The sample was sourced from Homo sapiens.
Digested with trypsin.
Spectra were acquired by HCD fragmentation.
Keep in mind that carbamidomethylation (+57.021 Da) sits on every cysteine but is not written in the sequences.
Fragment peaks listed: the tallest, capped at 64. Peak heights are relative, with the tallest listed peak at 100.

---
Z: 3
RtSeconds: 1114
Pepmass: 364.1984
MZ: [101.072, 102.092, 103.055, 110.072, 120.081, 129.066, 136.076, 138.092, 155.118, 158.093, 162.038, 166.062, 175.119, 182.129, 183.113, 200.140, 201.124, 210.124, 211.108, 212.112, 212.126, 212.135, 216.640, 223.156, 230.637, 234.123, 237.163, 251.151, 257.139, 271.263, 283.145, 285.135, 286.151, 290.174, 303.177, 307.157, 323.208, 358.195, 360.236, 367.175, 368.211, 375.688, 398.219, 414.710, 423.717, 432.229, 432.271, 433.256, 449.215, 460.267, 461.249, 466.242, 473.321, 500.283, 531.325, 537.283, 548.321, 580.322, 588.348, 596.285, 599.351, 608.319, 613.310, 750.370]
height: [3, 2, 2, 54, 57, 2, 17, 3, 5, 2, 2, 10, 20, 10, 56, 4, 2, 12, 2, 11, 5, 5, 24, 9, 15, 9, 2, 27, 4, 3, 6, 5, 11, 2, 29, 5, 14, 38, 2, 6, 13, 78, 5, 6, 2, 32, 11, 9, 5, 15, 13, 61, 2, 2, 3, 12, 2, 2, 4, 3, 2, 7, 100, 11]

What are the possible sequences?
* QVLHFYQR [high]

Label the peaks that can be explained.
a1 at 101.072, imm(H) at 110.072, imm(F) at 120.081, imm(Y) at 136.076, y1-17 at 158.093, y1 at 175.119, a2 at 200.140, b2-18 at 210.124, b2-17 at 211.108, internal-LH-28 at 223.156, b4-18^2 at 230.637, internal-LH at 251.151, internal-HF-28 at 257.139, internal-HF at 285.135, y2-17 at 286.151, y2 at 303.177, y4^2 at 307.157, b3-18 at 323.208, precursor-18^3 at 358.195, y5-17^2 at 367.175, y5^2 at 375.688, internal-LHF at 398.219, y6-17^2 at 423.717, y6^2 at 432.229, y3-17 at 449.215, b4-18 at 460.267, b4-17 at 461.249, y3 at 466.242, y4-17 at 596.285, b5-17 at 608.319, y4 at 613.310, y5 at 750.370

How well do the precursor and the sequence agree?
Taking 364.1979 as the calculated m/z, the error equals +1.3 ppm.